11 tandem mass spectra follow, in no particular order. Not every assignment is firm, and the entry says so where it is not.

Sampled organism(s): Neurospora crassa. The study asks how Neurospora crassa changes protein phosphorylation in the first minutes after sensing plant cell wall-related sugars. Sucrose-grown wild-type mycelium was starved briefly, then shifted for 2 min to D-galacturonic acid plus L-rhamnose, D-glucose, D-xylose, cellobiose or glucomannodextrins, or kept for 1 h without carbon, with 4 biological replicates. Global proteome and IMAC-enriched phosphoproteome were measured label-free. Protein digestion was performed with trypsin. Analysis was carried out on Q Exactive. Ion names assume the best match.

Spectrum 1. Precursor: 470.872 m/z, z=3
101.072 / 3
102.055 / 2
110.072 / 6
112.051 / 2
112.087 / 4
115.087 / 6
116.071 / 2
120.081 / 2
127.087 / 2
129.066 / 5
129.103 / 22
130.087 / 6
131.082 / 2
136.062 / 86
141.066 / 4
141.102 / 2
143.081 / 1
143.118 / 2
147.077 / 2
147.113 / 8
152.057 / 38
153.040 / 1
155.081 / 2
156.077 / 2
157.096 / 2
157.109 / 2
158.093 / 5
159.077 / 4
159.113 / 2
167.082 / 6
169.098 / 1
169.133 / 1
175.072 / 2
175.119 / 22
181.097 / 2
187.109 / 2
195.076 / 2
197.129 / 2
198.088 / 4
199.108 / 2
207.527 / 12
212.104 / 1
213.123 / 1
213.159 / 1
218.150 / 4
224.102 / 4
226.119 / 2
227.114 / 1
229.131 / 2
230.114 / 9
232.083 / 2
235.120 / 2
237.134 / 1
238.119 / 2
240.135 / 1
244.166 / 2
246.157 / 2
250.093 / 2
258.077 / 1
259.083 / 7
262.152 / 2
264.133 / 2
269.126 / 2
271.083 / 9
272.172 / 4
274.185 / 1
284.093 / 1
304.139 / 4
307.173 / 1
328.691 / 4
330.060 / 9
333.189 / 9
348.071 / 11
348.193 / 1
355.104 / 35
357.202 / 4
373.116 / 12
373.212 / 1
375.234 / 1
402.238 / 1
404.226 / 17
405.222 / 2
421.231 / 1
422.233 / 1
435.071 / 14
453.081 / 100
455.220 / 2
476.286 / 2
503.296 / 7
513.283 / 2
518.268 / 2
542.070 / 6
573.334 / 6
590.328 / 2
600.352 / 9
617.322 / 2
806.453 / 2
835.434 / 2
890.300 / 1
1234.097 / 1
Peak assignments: y1 +R = 175.119, y2 +A = 246.157, y3 +S = 333.189, y4 +A = 404.226, y5 +V = 503.296, y6 +S = 590.328, y9 +SSA = 835.434, b2 +SS = 175.072, y1-H2O = 157.109, y1-NH3 = 158.093, y2-NH3 = 229.131, b9-H2O = 890.300, a2 = 147.077, imm. H = 110.072, imm. R-NH3 = 112.087
First choice: SSS(ph)PHSSASVASAR
Probability correct: 75%
Next best: SSSPHSS(ph)ASVASAR, 5%

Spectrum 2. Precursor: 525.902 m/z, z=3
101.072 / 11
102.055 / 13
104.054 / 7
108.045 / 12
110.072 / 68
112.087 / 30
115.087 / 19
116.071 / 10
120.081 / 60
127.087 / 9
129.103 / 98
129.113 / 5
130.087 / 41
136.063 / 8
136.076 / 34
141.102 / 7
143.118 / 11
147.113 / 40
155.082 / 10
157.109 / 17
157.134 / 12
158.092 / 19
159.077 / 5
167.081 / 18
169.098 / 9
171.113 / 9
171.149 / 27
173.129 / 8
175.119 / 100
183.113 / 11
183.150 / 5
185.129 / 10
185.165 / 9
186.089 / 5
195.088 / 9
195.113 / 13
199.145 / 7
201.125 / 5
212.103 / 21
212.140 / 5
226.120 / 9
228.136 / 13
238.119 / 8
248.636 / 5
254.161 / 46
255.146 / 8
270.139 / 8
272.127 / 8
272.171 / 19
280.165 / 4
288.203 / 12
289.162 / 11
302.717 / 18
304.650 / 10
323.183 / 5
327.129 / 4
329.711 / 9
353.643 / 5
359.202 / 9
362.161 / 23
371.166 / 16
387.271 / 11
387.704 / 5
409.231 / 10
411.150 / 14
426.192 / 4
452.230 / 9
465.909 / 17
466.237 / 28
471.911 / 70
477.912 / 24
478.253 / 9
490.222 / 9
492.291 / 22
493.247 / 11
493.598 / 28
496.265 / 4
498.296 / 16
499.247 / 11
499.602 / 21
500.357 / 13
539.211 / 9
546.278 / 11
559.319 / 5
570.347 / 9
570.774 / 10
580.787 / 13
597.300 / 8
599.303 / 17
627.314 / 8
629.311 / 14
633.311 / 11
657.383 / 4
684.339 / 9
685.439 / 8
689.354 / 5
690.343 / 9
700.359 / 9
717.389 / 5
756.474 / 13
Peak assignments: y1 +R = 175.119, y2 +P = 272.171, y4 +MR = 559.319, y4²⁺ = 280.165, y6 +TG = 717.389, y6²⁺ = 359.202, b2 +RP = 254.161, y1-H2O = 157.109, y1-NH3 = 158.092, y2-NH3 = 255.146, y5-NH3 = 599.303, y6-NH3 = 700.359, b3-H3PO4 = 323.183, a1 = 129.113, p-H3PO4³⁺ = 493.247, imm. M = 104.054, imm. R-NH3 = 112.087, imm. F = 120.081
First choice: RPS(ph)FGSM(ox)TGMRPR
Probability correct: 75%
Next best: RPSFGS(ph)M(ox)TGMRPR, 25%
Protein match: Stress response protein nst1 (nst1, Q7S8V3)
Organism: Neurospora crassa

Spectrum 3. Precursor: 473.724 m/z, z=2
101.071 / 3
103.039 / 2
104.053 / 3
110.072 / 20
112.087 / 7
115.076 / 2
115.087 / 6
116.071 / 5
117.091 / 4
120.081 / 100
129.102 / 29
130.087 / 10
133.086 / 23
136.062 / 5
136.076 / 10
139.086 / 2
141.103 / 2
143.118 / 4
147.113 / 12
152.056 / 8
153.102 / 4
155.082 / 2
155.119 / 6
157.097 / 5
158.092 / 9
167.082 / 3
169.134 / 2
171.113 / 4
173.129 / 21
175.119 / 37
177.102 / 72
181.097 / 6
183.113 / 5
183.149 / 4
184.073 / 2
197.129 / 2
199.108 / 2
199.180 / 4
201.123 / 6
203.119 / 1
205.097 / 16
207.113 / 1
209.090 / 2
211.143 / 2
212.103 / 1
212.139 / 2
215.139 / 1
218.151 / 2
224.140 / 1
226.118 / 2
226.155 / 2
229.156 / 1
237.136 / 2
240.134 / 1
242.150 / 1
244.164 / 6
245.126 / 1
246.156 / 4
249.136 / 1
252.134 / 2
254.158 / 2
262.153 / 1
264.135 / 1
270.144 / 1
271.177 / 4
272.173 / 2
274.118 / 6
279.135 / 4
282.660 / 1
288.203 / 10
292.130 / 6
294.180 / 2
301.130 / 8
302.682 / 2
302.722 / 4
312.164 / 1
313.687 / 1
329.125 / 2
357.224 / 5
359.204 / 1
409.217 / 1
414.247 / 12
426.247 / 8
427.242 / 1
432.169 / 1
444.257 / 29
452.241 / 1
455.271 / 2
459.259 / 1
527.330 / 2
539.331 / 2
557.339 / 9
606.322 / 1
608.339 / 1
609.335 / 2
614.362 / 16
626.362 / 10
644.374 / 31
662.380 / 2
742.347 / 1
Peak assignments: y1 +R = 175.119, y2 +L = 288.203, y6 = 742.347, b2 +GF = 205.097, b3 +S = 292.130, y1-NH3 = 158.092, y2-NH3 = 271.177, y3-H3PO4 = 357.224, y4-H3PO4 = 444.257, y5-H3PO4 = 557.339, y6-H3PO4 = 644.374, b3-H2O = 274.118, a2 = 177.102, a3 = 264.135, int SL-CO = 173.129, int SL-H2O = 183.113, int SL = 201.123, imm. R-NH3 = 112.087, imm. F = 120.081
First choice: GFSLSS(ph)LR
Probability correct: 80%
Next best: GFSLS(ph)SLR, 20%
Protein match: Meiotic expression up-regulated protein 14 (NCU02540, Q7SHS4)
Organism: Neurospora crassa

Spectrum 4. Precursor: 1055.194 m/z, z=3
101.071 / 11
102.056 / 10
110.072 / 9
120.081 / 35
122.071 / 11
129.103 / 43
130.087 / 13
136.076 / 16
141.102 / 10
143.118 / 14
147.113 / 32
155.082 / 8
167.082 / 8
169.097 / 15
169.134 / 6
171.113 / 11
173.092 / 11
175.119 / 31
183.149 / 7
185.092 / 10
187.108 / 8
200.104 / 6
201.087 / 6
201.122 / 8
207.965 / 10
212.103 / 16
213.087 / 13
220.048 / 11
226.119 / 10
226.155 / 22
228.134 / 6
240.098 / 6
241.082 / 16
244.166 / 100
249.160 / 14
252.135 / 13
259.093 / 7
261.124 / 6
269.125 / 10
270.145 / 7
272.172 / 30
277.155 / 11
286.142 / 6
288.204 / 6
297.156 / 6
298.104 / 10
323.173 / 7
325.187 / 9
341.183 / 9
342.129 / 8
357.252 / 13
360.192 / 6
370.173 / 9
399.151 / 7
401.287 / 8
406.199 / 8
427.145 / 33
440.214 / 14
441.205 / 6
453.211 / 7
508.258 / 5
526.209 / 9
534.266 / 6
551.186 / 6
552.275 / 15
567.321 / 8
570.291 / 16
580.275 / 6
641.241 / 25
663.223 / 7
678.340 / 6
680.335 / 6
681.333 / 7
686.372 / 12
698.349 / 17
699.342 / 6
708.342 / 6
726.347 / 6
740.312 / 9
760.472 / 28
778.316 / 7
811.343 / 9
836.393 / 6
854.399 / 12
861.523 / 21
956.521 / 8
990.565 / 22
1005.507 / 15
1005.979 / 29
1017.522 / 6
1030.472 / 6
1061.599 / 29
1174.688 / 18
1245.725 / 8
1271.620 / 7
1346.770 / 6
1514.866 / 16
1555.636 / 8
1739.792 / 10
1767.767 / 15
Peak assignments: y1 +R = 175.119, y2 +I = 288.204, y3 +I = 401.287, y6 +PYV = 760.472, y7 +T = 861.523, y8 +E = 990.565, y9 +A = 1061.599, y10 +L = 1174.688, y11 +A = 1245.725, y12 +T = 1346.770, y14 +PA = 1514.866, y18-NH3²⁺ = 956.521, b3-H2O = 269.125, b4-H2O = 370.173, b5-H2O = 551.186, b6-H3PO4 = 570.291, b7-H3PO4 = 698.349, b7-H2O = 778.316, int PAT-H2O = 252.135, int PAT = 270.145, int LDG = 286.142, int QPA = 297.156, int VQP = 325.187, int PATA = 341.183, int PYV = 360.192, int PNLD = 440.214, imm. Q = 101.071, imm. E = 102.056, imm. Y = 136.076
First choice: ANTTT(ph)VQPNLDGTQQPATALAETPYVIIR
Probability correct: 35%
Next best: ANT(ph)TTVQPNLDGTQQPATALAETPYVIIR, 35%; ANTT(ph)TVQPNLDGTQQPATALAETPYVIIR, 20%
Protein match: protein-tyrosine-phosphatase (NCU05364, Q1K8L1)
Organism: Neurospora crassa

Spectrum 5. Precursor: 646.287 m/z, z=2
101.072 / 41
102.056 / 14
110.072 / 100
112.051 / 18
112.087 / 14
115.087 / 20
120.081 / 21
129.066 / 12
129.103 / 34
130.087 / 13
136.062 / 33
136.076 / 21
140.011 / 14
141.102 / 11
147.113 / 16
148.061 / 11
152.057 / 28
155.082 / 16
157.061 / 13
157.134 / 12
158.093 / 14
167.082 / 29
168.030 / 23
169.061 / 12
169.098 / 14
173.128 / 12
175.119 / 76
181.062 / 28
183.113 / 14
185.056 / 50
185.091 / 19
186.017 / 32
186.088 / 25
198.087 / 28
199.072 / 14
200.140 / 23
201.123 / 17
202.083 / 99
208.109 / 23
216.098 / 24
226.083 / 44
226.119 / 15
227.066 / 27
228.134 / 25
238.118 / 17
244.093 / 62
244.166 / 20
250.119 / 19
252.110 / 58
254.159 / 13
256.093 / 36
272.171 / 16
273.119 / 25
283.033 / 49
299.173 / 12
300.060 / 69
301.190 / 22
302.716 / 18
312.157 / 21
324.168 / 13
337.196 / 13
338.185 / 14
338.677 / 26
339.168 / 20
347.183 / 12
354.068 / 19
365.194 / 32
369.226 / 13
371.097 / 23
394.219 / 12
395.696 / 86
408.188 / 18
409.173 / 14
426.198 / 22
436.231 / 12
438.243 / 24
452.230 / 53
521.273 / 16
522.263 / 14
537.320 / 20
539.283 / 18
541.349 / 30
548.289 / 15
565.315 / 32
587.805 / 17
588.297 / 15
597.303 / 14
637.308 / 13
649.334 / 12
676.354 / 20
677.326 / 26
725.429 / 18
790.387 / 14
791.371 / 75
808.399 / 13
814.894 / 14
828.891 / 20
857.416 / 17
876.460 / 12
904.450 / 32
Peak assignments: y1 +S(ph) = 186.017, y2 +N = 300.060, y3 +A = 371.097, b2 +QD = 244.093, b7 = 808.399, y2-H3PO4 = 202.083, y2-NH3 = 283.033, y3-H3PO4 = 273.119, y3-NH3 = 354.068, y6-H3PO4 = 637.308, b2-H2O = 226.083, b2-NH3 = 227.066, b3-H2O = 339.168, b4-H2O = 426.198, b5-H2O = 539.283, b6-NH3 = 677.326, b6-H2O²⁺ = 338.677, b7-H2O = 790.387, b7-NH3 = 791.371, b7-H2O²⁺ = 395.696, b8-NH3 = 904.450, a1 = 101.072, a2 = 216.098, p-H3PO4²⁺ = 597.303, int AN-CO = 158.093, int IS-CO = 173.128, int IS-H2O = 183.113, int AN = 186.088, int NI-CO = 200.140, int IS = 201.123, int NI = 228.134, int HN = 252.110, int NIA = 299.173, int SIH = 338.185, int IHN = 365.194, int HNIA = 436.231, int SIHN = 452.230, imm. H = 110.072
First choice: QDISIHNIANS(ph)
Probability correct: 99%
Elemental formula: C50H83N16O22P
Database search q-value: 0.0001
Protein match: Amidophosphoribosyltransferase (ad-7, F5HFP2)
Organism: Neurospora crassa

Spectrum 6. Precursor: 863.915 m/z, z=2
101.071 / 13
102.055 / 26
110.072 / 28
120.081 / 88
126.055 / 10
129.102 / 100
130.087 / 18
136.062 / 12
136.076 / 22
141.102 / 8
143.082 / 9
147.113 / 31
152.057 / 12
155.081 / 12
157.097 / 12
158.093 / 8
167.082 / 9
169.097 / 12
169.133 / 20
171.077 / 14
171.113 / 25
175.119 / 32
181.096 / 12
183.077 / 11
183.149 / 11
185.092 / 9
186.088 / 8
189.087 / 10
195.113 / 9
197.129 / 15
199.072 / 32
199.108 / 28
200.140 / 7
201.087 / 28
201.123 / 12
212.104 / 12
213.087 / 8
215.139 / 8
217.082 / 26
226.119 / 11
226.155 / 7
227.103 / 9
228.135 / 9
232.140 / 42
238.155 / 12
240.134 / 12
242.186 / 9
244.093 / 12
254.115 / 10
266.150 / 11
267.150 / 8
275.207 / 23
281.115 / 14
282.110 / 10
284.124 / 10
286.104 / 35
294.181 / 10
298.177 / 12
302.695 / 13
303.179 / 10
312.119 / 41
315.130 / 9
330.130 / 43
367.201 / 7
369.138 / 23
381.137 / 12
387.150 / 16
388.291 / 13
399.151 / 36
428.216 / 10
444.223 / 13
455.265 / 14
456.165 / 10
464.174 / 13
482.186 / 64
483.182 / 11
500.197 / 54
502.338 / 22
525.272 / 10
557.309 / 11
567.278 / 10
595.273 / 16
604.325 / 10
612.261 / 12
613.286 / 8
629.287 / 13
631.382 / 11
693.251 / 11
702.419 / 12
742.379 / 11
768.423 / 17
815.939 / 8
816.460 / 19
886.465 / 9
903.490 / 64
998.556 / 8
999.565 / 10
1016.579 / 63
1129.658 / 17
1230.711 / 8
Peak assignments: y1 +K = 147.113, y2 +K = 275.207, y3 +L = 388.291, y4 +N = 502.338, y5 +E = 631.382, y6 +A = 702.419, y7 +N = 816.460, y8 +S = 903.490, y9 +L = 1016.579, y10 +I = 1129.658, y11 +T = 1230.711, b2 +(ac)-AS = 201.087, b3 +E = 330.130, y1-H2O = 129.102, y1-NH3 = 130.087, y8-NH3 = 886.465, y9-H2O = 998.556, y9-NH3 = 999.565, b2-H2O = 183.077, b3-H2O = 312.119, b4-H3PO4 = 399.151, b5-H3PO4 = 500.197, b6-H3PO4 = 613.286, b6-H2O = 693.251, int NAE = 315.130, int AENL = 428.216, imm. E = 102.055
First choice: (ac)-ASES(ph)TILSNAENLKK
Probability correct: 98%
Elemental formula: C69H120N19O30P
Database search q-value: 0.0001
Protein match: Glutamine synthetase (gln-1, Q86ZF9)
Organism: Neurospora crassa

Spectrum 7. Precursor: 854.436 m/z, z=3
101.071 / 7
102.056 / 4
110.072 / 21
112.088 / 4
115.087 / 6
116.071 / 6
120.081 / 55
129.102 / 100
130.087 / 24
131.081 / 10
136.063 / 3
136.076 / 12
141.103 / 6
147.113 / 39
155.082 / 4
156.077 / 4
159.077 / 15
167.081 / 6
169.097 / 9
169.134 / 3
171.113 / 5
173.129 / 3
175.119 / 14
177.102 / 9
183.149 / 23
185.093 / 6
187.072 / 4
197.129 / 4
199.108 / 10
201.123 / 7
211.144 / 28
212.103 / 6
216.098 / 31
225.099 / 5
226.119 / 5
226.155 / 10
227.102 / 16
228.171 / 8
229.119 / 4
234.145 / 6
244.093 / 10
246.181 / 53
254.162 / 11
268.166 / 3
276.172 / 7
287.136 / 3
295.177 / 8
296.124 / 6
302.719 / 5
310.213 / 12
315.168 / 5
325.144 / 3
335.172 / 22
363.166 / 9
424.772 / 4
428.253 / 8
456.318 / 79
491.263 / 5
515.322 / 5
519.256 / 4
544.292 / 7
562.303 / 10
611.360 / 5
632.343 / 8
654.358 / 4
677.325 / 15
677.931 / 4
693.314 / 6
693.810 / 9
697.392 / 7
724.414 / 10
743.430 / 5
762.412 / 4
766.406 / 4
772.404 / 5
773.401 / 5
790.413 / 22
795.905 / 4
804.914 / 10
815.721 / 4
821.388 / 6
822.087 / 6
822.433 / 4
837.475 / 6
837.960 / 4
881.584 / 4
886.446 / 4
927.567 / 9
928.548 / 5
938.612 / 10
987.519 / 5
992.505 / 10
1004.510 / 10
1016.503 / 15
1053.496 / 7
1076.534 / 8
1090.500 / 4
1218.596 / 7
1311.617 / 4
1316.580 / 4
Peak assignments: y1 +K = 147.113, y2 +V = 246.181, y4 +PI = 456.318, y7 +ATD = 743.430, y14²⁺ = 773.401, y16²⁺ +PE = 886.446, b2 +SA = 159.077, b3 +G = 216.098, b4 +F = 363.166, b5 +K = 491.263, b6 +A = 562.303, b7 +D = 677.325, b8 +L = 790.413, b10 +PE = 1016.503, b20²⁺ = 1053.496, y1-H2O = 129.102, y1-NH3 = 130.087, y2-H2O = 228.171, y12-H3PO4²⁺ = 611.360, y14-H3PO4²⁺ = 724.414, b6-H2O = 544.292, b8-H2O = 772.404, b13-H3PO4 = 1311.617, b20-H3PO4²⁺ = 1004.510, a2 = 131.081, a4 = 335.172, a8 = 762.412, int LP-CO = 183.149, int AD = 187.072, int PE-CO = 199.108, int DL-CO = 201.123, int LP = 211.144, int PK = 226.155, int PE = 227.102, int DL = 229.119, int FK = 276.172, int PIV = 310.213, int KAD = 315.168, int KADL = 428.253, imm. E = 102.056, imm. F = 120.081
First choice: SAGFKADLPEPES(ph)PKALATDPIVK
Probability correct: 99%
Elemental formula: C112H182N27O39P
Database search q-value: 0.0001
Protein match: Ribonucleoside-diphosphate reductase large chain (rnr-1, Q9UW15)
Organism: Neurospora crassa

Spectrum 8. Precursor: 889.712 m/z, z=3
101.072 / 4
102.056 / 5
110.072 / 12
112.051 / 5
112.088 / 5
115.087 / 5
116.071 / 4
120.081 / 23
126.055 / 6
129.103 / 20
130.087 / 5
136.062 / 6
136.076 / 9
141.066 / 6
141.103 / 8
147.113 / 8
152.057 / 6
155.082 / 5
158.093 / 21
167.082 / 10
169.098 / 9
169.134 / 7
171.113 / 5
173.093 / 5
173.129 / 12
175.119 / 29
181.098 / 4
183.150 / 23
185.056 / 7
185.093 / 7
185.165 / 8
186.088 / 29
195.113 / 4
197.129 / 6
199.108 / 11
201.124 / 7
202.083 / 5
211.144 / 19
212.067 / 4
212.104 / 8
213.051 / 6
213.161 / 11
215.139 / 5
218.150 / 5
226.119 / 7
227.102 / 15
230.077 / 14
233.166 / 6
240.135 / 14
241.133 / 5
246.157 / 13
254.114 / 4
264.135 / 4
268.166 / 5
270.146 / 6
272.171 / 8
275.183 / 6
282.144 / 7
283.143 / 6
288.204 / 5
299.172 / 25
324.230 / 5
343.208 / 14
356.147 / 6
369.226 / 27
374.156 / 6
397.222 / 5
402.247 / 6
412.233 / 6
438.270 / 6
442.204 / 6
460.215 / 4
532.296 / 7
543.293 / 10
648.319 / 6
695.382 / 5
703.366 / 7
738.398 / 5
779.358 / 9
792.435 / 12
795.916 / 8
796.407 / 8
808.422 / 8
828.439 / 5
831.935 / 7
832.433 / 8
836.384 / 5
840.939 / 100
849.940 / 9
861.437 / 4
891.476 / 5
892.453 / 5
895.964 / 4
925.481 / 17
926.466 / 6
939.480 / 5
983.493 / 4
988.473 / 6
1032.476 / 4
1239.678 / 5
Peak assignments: y1 +R = 175.119, y2 +L = 288.204, y3 +N = 402.247, y5 +MD = 648.319, y6 +M = 779.358, b2 +SI = 201.124, y1-NH3 = 158.093, b3-H3PO4 = 270.146, a2 = 173.129, imm. H = 110.072, imm. R-NH3 = 112.088, imm. Y = 136.076
First choice: SIS(ph)PSHTGYT(ph)PPTSTTLMMDNLR
Probability correct: 25%
Next best: SISPSHTGYT(ph)PPTS(ph)TTLMMDNLR, 5%; SIS(ph)PSHTGY(ph)TPPTSTTLMMDNLR, 5%; SISPSHTGYT(ph)PPTST(ph)TLMMDNLR, 5%

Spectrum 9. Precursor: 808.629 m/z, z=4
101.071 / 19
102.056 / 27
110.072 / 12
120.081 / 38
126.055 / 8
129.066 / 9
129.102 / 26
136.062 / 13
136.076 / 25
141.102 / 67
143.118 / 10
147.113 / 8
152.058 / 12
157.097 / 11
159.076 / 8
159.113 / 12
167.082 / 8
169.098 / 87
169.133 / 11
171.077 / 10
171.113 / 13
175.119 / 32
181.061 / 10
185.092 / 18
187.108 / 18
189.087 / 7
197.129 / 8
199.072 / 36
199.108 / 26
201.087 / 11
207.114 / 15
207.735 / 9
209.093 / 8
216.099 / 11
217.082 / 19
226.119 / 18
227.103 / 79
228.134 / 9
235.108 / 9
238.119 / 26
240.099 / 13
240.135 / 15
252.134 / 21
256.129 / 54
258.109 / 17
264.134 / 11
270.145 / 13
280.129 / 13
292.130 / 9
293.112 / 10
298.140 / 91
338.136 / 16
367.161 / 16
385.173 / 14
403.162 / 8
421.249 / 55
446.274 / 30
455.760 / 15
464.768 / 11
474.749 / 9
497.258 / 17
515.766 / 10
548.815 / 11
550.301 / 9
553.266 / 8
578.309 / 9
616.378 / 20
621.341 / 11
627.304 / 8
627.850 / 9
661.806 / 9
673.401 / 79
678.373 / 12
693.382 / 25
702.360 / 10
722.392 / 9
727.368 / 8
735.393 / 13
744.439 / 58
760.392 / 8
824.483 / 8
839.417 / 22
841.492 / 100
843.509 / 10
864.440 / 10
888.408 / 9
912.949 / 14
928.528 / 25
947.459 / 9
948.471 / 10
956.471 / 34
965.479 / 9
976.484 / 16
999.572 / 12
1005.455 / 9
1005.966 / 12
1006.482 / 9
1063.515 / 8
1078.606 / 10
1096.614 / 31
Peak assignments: y1 +R = 175.119, y4 +SAL = 446.274, y6 +GI = 616.378, y7 +G = 673.401, y8 +A = 744.439, y9 +P = 841.492, y9²⁺ = 421.249, y10 +S = 928.528, y10²⁺ = 464.768, y11 +A = 999.572, y12 +P = 1096.614, y12²⁺ = 548.815, b2 +GL = 171.113, b5 +ELH = 550.301, b6 +A = 621.341, b7 +T = 722.392, y10-H2O²⁺ = 455.760, y12-H2O = 1078.606, b11-H3PO4 = 976.484, b12-H3PO4 = 1063.515, a2 = 143.118, int TGG = 216.099, int PAG = 226.119, int GGI = 228.134, int PAS-H2O = 238.119, int APA = 240.135, int PAS = 256.129, int PEA-H2O = 280.129, int PEA = 298.140, int PEAPAS = 553.266, imm. Q = 101.071, imm. E = 102.056, imm. H = 110.072, imm. Y = 136.076
First choice: GLELHATGGS(ph)ASQEQYEPEAPASPAGGISALR
Probability correct: 40%
Next best: GLELHATGGSAS(ph)QEQYEPEAPASPAGGISALR, 25%; GLELHATGGSASQEQY(ph)EPEAPASPAGGISALR, 10%; GLELHAT(ph)GGSASQEQYEPEAPASPAGGISALR, 10%
Protein match: Actin binding protein (NCU10073, Q7S016)
Organism: Neurospora crassa

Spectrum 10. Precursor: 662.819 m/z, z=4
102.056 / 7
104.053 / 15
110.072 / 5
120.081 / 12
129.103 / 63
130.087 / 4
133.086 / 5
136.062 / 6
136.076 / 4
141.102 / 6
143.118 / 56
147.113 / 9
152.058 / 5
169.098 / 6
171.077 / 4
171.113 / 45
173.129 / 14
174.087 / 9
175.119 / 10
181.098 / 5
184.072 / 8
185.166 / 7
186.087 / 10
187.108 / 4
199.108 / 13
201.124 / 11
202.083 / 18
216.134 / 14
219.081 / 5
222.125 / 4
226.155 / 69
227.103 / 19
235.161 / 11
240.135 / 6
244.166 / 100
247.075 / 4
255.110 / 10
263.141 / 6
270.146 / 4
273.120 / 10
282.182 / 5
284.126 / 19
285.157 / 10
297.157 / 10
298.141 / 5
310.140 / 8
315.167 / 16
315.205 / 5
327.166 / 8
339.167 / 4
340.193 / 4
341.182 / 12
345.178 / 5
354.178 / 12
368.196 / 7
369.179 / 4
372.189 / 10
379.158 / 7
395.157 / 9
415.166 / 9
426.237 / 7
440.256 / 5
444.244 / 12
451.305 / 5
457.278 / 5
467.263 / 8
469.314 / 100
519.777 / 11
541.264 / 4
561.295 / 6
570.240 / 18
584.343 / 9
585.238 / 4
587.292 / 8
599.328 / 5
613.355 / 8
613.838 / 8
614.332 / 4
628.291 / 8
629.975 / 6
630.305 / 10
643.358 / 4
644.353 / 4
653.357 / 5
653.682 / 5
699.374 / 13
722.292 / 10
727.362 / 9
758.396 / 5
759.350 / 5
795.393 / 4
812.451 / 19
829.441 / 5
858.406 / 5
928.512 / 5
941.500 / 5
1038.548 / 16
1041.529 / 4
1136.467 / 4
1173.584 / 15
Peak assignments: y1 +K = 147.113, y2 +P = 244.166, y4 +PK = 469.314, y4²⁺ = 235.161, y6 +DD = 699.374, y7 +L = 812.451, y8 +E = 941.500, y9 +P = 1038.548, y9²⁺ = 519.777, b2 +VA = 171.113, b3 +N = 285.157, b4 +S = 372.189, b6 +IV = 584.343, b9 +SKE = 928.512, y1-H2O = 129.103, y1-NH3 = 130.087, y2-H2O = 226.155, y4-H2O = 451.305, y6-H2O²⁺ = 341.182, y10-H3PO4²⁺ = 561.295, b4-H2O = 354.178, b5-H2O = 467.263, b7-H2O = 653.357, a2 = 143.118, int PA-CO = 141.102, int PA = 169.098, int SI-CO = 173.129, int NS-CO = 174.087, int NS-H2O = 184.072, int AN = 186.087, int VS = 187.108, int EP-CO = 199.108, int SI = 201.124, int NS = 202.083, int SK = 216.134, int MS = 219.081, int EP = 227.103, int DM = 247.075, int ANS-H2O = 255.110, int ANS = 273.120, int PAD = 284.126, int NSI-H2O = 297.157, int EPA = 298.141, int NSI = 315.167, int VSK = 315.205, int SKE-H2O = 327.166, int SKE = 345.178, int PADM = 415.166, int KEPA = 426.237, int VSKE = 444.244, int PELDD = 570.240, imm. E = 102.056, imm. M = 104.053
First choice: VANSIVSKEPADMST(ph)PELDDPKPK
Probability correct: 90%
Next best: VANSIVSKEPADMS(ph)TPELDDPKPK, 10%
Elemental formula: C110H183N28O43PS
Protein match: Histone acetyltransferase type B subunit 2 (hat-2, Q7S7N3)
Organism: Neurospora crassa

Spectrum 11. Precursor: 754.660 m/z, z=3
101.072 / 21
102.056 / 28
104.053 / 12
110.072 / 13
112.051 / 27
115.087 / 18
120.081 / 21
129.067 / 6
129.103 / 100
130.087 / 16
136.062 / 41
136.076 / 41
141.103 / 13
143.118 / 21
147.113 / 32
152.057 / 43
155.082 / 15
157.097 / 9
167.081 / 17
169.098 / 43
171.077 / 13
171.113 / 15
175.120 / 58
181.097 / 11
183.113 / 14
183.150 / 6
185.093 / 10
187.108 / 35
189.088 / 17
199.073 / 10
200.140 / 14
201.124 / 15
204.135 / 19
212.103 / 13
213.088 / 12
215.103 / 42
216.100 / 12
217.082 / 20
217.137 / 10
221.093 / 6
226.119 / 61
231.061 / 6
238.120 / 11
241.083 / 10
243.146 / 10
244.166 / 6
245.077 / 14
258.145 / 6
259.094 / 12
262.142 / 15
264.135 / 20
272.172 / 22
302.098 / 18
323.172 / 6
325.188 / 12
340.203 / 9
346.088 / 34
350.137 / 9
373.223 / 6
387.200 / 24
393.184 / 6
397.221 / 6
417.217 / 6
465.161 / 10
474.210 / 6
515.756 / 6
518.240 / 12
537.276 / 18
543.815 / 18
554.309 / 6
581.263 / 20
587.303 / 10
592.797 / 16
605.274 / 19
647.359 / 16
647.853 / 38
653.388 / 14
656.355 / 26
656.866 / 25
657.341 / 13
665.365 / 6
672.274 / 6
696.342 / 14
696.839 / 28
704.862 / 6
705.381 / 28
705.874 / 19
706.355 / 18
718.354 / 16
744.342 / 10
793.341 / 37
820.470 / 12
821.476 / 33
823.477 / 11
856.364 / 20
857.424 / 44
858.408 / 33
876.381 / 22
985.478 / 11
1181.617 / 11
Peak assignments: y1 +K = 147.113, y2 +D = 262.142, y3 +M = 393.184, y5 +TS = 581.263, y7 +PD = 793.341, b2 +VD = 215.103, y1-H2O = 129.103, y1-NH3 = 130.087, y8-H3PO4 = 876.381, y14-H3PO4²⁺ = 744.342, a2 = 187.108, imm. Q = 101.072, imm. E = 102.056, imm. M = 104.053, imm. Y = 136.076
First choice: VDEGYISQGPNKT(ph)PDTSMDK
Probability correct: 85%
Elemental formula: C91H145N24O39PS
Protein match: Dim2-associated protein 1 (dap-1, V5IMT0)
Organism: Neurospora crassa